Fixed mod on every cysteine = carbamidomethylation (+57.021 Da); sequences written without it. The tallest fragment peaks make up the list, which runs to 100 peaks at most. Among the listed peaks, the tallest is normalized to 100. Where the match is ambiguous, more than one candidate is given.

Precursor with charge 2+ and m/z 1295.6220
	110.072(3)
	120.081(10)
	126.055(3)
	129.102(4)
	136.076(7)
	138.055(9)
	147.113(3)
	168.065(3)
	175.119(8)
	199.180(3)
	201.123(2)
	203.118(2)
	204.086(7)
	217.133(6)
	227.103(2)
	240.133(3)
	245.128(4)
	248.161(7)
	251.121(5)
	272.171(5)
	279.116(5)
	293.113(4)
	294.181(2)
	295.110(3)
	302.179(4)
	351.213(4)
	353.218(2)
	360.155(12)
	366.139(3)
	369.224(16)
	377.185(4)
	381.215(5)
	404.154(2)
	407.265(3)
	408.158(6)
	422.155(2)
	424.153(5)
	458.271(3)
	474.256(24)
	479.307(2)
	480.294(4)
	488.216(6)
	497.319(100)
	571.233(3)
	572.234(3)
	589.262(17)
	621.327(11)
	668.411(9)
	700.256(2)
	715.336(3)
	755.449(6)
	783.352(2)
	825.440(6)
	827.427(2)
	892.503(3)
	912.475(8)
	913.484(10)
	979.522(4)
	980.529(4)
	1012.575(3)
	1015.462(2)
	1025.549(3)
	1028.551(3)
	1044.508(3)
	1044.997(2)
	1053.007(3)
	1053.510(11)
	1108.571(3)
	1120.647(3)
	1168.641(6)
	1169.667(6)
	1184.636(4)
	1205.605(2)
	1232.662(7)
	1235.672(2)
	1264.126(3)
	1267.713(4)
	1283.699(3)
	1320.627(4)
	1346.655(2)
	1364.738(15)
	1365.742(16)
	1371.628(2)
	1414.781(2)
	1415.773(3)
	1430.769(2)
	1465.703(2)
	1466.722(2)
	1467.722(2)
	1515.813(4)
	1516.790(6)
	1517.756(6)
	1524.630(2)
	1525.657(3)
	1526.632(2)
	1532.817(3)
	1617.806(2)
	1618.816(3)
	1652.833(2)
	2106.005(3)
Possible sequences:
  FMEYEM[Oxidation]DLTFVGVVGMLDPPRK (confidence 95%)
Elemental formula: C117H180N26O34S3
Calculated mass: 2589.2317 Da
Precursor error: -0.9 ppm
Matched intensity: 36%
Bond coverage: 12 of 21
Protein match: Sarcoplasmic/endoplasmic reticulum calcium ATPase 1 (Atp2a1, Q8R429)
Residues: 584-605
Precursor neutral mass: 2589.229 Da
Labelled peaks: 147.113 = y1, 497.319 = y4, 913.484 = y8, 1012.575 = y9, 1168.641 = y11, 1267.713 = y12, 1414.781 = y13, 1515.813 = y14, 279.116 = b2, 408.158 = b3, 571.233 = b4, 700.256 = b5, 129.102 = y1-H2O, 479.307 = y4-H2O, 480.294 = y4-NH3, 251.121 = a2, 351.213 = int PPR, 360.155 = int MLD, 422.155 = int EYE, 424.153 = int MEY, 120.081 = imm(F), 136.076 = imm(Y), 1415.773 = y13 13C

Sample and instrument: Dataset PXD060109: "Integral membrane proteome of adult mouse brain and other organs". The sample originates from Mus musculus. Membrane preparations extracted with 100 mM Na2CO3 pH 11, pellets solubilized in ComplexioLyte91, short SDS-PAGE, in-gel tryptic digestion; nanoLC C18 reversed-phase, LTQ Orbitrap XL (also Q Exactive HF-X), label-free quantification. Sample conditions: genotype: wild type; material: skeletal muscle; extract: integral membrane fraction (carbonate-extracted); time: adult. For digestion, trypsin was used.